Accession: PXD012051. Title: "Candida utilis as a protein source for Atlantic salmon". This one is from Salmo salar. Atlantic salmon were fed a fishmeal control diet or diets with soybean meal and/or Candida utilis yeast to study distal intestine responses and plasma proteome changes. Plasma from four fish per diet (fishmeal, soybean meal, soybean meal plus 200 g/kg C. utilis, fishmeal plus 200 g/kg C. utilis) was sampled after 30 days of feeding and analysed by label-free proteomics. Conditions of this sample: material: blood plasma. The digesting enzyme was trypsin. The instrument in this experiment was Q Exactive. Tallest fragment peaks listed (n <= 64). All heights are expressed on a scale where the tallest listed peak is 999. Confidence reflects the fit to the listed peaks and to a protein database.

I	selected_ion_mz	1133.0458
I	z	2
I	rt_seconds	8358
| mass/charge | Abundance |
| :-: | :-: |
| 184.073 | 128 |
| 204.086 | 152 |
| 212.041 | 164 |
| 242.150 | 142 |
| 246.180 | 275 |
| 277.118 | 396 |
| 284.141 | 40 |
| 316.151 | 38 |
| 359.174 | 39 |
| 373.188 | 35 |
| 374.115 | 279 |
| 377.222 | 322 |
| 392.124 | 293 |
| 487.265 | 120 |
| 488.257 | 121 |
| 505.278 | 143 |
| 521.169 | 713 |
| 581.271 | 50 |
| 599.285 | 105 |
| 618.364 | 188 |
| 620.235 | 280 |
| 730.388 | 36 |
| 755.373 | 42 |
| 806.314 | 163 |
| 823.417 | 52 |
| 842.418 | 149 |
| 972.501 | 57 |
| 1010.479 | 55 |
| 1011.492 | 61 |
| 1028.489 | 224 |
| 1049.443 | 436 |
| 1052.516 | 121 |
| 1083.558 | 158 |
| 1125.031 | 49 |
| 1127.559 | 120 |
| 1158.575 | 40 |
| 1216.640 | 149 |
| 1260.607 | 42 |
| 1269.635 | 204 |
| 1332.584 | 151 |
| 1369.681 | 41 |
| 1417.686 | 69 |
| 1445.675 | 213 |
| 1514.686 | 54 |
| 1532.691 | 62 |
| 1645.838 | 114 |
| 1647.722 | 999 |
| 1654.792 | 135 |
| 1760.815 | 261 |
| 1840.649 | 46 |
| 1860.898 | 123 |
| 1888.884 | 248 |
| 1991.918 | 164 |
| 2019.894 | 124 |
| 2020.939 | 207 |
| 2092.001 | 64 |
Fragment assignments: internal IQ at 242.150 | y2 at 246.180 | internal FE at 277.118 | internal PW at 284.141 | internal LSD at 316.151 | internal QMV at 359.174 | internal VWS at 373.188 | b3-H2O at 374.115 | y3 at 377.222 | b3 at 392.124 | y4-H2O at 487.265 | y4-NH3 at 488.257 | y4 at 505.278 | b4 at 521.169 | internal PWLSD at 599.285 | y5 at 618.364 | b5 at 620.235 | y12^2 at 730.388 | b6 at 806.314 | y13^2 at 823.417 | b8 at 1049.443 | y10 at 1216.640 | b10 at 1332.584 | b11 at 1445.675 | b12-H2O at 1514.686 | b12 at 1532.691 | y13 at 1645.838 | b13 at 1647.722 | b14 at 1760.815 | b15 at 1888.884 | a16 at 1991.918 | b16 at 2019.894
ID: C[+39.9949]TFEVWSRPWLSDIQMVK
P(correct): 70%
Precursor neutral mass: 2264.077 Da